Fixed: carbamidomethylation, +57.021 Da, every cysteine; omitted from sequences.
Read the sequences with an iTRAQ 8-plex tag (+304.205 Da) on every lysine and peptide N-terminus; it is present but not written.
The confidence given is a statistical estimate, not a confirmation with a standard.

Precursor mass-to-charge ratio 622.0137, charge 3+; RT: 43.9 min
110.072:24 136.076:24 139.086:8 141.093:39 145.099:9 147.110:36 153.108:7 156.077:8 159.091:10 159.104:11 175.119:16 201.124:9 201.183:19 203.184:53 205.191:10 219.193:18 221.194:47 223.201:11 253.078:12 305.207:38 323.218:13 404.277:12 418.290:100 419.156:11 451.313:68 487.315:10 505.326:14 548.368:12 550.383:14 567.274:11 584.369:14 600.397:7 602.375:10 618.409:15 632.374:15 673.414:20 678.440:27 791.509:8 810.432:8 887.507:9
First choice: VTILPN(deam)SSN(deam)TSGVLR
How sure: 65%
Neutral mass: 1863.019 Da
Ion assignments:
110.072 24 unknown
136.076 24 unknown
139.086 8 unknown
141.093 39 unknown
145.099 9 unknown
147.110 36 unknown
153.108 7 unknown
156.077 8 unknown
159.091 10 unknown
159.104 11 unknown
175.119 16 y1
201.124 9 unknown
201.183 19 unknown
203.184 53 unknown
205.191 10 unknown
219.193 18 unknown
221.194 47 unknown
223.201 11 unknown
253.078 12 unknown
305.207 38 unknown
323.218 13 unknown
404.277 12 b1
418.290 100 unknown
419.156 11 unknown
451.313 68 unknown
487.315 10 b2-H2O
505.326 14 b2
548.368 12 unknown
550.383 14 unknown
567.274 11 y11²⁺
584.369 14 unknown
600.397 7 b3-H2O
602.375 10 unknown
618.409 15 b3
632.374 15 y6
673.414 20 unknown
678.440 27 unknown
791.509 8 unknown
810.432 8 unknown
887.507 9 unknown

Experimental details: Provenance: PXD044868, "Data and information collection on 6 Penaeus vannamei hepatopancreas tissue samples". The specimen is from Penaeus vannamei. The sample: material: hepatopancreas; treatment: white spot syndrome virus infection; time: 12 h post infection. The protease here was trypsin. Instrument: Q Exactive HF.